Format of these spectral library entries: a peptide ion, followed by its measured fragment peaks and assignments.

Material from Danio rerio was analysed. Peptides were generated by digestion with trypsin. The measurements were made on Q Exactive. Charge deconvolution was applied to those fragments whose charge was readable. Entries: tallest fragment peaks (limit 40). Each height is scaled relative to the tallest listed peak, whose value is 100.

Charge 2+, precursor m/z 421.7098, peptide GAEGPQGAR
101.071=50 a2
102.055=33 E immonium
110.071=6
115.087=10
120.081=33
127.087=6
129.066=61 b2
129.102=26
130.086=9
141.066=4
147.113=41
165.102=26
175.119=22 y1
186.124=4
187.071=5 int(EG)
204.134=7
226.119=6 int(PQ)
248.140=5
257.162=3
258.106=4 b3
258.145=12
259.108=12
275.171=10
276.134=47
283.141=13 int(GPQ)
284.647=3 y6-NH3++
293.158=8 y6++
303.177=50 y3
339.667=3
340.158=5 int(GPQG)
387.202=10
404.227=10
405.212=11
414.209=10 y4-NH3
431.236=9 y4
511.261=24 y5-NH3
528.289=86 y5
585.309=100 y6
696.341=9 y7-H2O
714.351=37 y7
Probability correct: 0.99

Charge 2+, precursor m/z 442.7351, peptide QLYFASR
101.071=9 a1
110.072=12
118.086=10
120.081=47 F immonium
123.117=5
129.066=7
129.102=9
136.076=100 Y immonium
141.066=6 int(AS-H2O)
143.118=5
147.113=7
158.092=8 y1-NH3
159.077=8 int(AS)
173.128=9
175.119=27 y1
183.149=7
187.144=5
196.144=56
197.129=35
201.123=7
202.106=8
214.155=24 a2
215.139=5
224.139=22 b2-H2O
225.123=5 b2-NH3
242.151=6 b2
245.124=8 y2-NH3
262.151=17 y2
272.172=5
283.144=17 int(YF-CO)
311.139=6 int(YF)
316.161=6 y3-NH3
333.188=50 y3
387.200=6 b3-H2O
480.256=66 y4
643.319=97 y5
673.398=6
685.388=7
756.404=11 y6
866.451=55
Probability correct: 0.99

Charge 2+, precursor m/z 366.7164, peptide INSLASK
129.102=31 y1-H2O
130.086=15 y1-NH3
141.102=4
147.113=28 y1
157.133=12 int(LA-CO)
159.075=5 int(AS)
173.128=13
175.119=4
183.113=17
185.129=3 int(LA)
187.107=6
198.123=3
200.138=11 a2
201.123=16 y4-NH3++
202.082=10 int(NS)
211.107=16 b2-NH3
216.134=11 y2-H2O
228.134=18 b2
234.144=43 y2
248.161=4
269.163=5
270.142=4
272.159=9 int(SLA)
287.171=9 a3
297.156=7 b3-H2O
298.139=6 b3-NH3
305.183=44 y3
315.165=25 b3
383.231=3
386.202=4 int(NSLA)
390.211=3
418.268=9 y4
450.229=5
487.285=6 y5-H2O
503.292=6
505.298=58 y5
547.282=26
601.326=9 y6-H2O
602.313=45 y6-NH3
619.339=100 y6
Probability correct: 0.99

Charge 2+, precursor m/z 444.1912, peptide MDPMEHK
104.053=32 M immonium
110.072=30 H immonium
120.081=20
126.055=4
129.102=20 y1-H2O
130.086=10 y1-NH3
147.113=20 y1
149.045=10
157.133=9
167.055=14
174.059=15
176.107=6
185.128=10
201.069=15
202.054=5
219.079=21 a2
221.129=4
225.042=5
229.100=4 int(PM)
247.074=15 b2
260.196=17
266.161=7 y2-H2O
267.108=6 int(EH)
284.172=15 y2
310.143=5
341.018=7
358.143=4 int(PME)
359.028=100
413.215=4 y3
429.092=4
467.203=4
495.199=9 int(PMEH)
513.212=4
544.251=12 y4
623.292=4
623.297=16 y5-H2O
630.251=5
639.260=7
641.307=90 y5
756.328=7 y6
Probability correct: 0.99